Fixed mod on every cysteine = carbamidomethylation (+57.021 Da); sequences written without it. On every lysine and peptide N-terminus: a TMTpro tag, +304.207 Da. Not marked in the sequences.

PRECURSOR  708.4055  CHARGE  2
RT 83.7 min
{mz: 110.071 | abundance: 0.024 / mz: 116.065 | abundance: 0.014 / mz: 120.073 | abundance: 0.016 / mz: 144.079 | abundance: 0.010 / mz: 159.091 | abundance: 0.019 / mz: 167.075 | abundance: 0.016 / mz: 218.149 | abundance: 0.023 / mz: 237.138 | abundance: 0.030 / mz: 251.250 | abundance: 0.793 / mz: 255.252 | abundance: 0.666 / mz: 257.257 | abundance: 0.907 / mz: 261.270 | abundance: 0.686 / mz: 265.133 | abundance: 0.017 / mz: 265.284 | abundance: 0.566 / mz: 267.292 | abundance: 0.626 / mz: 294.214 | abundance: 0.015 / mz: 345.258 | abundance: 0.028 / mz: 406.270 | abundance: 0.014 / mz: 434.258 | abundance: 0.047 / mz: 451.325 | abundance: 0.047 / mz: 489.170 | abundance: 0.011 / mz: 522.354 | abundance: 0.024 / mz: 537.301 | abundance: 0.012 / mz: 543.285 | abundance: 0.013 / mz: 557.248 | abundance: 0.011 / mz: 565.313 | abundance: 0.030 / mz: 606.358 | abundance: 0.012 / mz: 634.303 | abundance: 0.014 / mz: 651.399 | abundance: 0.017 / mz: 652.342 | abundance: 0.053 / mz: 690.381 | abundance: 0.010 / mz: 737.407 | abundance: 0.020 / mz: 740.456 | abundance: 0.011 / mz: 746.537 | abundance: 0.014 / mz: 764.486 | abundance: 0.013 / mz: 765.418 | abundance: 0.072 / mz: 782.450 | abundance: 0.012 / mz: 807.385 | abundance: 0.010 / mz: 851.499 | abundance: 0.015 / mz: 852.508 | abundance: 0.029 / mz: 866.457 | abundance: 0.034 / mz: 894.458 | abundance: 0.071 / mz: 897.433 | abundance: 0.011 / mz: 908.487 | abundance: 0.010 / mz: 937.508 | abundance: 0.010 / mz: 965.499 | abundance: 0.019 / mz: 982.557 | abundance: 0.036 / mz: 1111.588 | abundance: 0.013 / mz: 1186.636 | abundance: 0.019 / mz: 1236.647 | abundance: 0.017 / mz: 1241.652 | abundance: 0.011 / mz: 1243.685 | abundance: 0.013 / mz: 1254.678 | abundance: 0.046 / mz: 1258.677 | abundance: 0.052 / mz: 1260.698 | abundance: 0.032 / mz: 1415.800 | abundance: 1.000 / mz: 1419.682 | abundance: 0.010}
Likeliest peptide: EMSLEAK
Match probability: 0.90
Mass error: -1.6 ppm
Share of listed intensity explained: 23%
Measured neutral mass: 1414.796 Da
Fragment assignments:
{mz: 110.071 | abundance: 0.024 | ann: none / mz: 116.065 | abundance: 0.014 | ann: none / mz: 120.073 | abundance: 0.016 | ann: none / mz: 144.079 | abundance: 0.010 | ann: none / mz: 159.091 | abundance: 0.019 | ann: none / mz: 167.075 | abundance: 0.016 | ann: none / mz: 218.149 | abundance: 0.023 | ann: none / mz: 237.138 | abundance: 0.030 | ann: none / mz: 251.250 | abundance: 0.793 | ann: none / mz: 255.252 | abundance: 0.666 | ann: none / mz: 257.257 | abundance: 0.907 | ann: none / mz: 261.270 | abundance: 0.686 | ann: none / mz: 265.133 | abundance: 0.017 | ann: none / mz: 265.284 | abundance: 0.566 | ann: none / mz: 267.292 | abundance: 0.626 | ann: none / mz: 294.214 | abundance: 0.015 | ann: none / mz: 345.258 | abundance: 0.028 | ann: none / mz: 406.270 | abundance: 0.014 | ann: a1 / mz: 434.258 | abundance: 0.047 | ann: b1 / mz: 451.325 | abundance: 0.047 | ann: y1 / mz: 489.170 | abundance: 0.011 | ann: none / mz: 522.354 | abundance: 0.024 | ann: y2 / mz: 537.301 | abundance: 0.012 | ann: a2 / mz: 543.285 | abundance: 0.013 | ann: none / mz: 557.248 | abundance: 0.011 | ann: none / mz: 565.313 | abundance: 0.030 | ann: none / mz: 606.358 | abundance: 0.012 | ann: none / mz: 634.303 | abundance: 0.014 | ann: none / mz: 651.399 | abundance: 0.017 | ann: y3 / mz: 652.342 | abundance: 0.053 | ann: b3 / mz: 690.381 | abundance: 0.010 | ann: none / mz: 737.407 | abundance: 0.020 | ann: none / mz: 740.456 | abundance: 0.011 | ann: none / mz: 746.537 | abundance: 0.014 | ann: none / mz: 764.486 | abundance: 0.013 | ann: y4 / mz: 765.418 | abundance: 0.072 | ann: b4 / mz: 782.450 | abundance: 0.012 | ann: none / mz: 807.385 | abundance: 0.010 | ann: none / mz: 851.499 | abundance: 0.015 | ann: y5 / mz: 852.508 | abundance: 0.029 | ann: none / mz: 866.457 | abundance: 0.034 | ann: none / mz: 894.458 | abundance: 0.071 | ann: b5 / mz: 897.433 | abundance: 0.011 | ann: none / mz: 908.487 | abundance: 0.010 | ann: none / mz: 937.508 | abundance: 0.010 | ann: none / mz: 965.499 | abundance: 0.019 | ann: b6 / mz: 982.557 | abundance: 0.036 | ann: y6 / mz: 1111.588 | abundance: 0.013 | ann: none / mz: 1186.636 | abundance: 0.019 | ann: none / mz: 1236.647 | abundance: 0.017 | ann: none / mz: 1241.652 | abundance: 0.011 | ann: none / mz: 1243.685 | abundance: 0.013 | ann: none / mz: 1254.678 | abundance: 0.046 | ann: none / mz: 1258.677 | abundance: 0.052 | ann: none / mz: 1260.698 | abundance: 0.032 | ann: none / mz: 1415.800 | abundance: 1.000 | ann: prec / mz: 1419.682 | abundance: 0.010 | ann: none}

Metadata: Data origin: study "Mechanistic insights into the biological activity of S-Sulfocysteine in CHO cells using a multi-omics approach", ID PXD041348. Sample source (organism): Cricetulus griseus. Sample conditions: run type: fraction series; strain: CHO-K1 GS; material: cells; extract: tryptic peptides, high pH reversed-phase fraction; fraction: fraction 2. Digestion protease: trypsin. These spectra were measured on timsTOF Pro.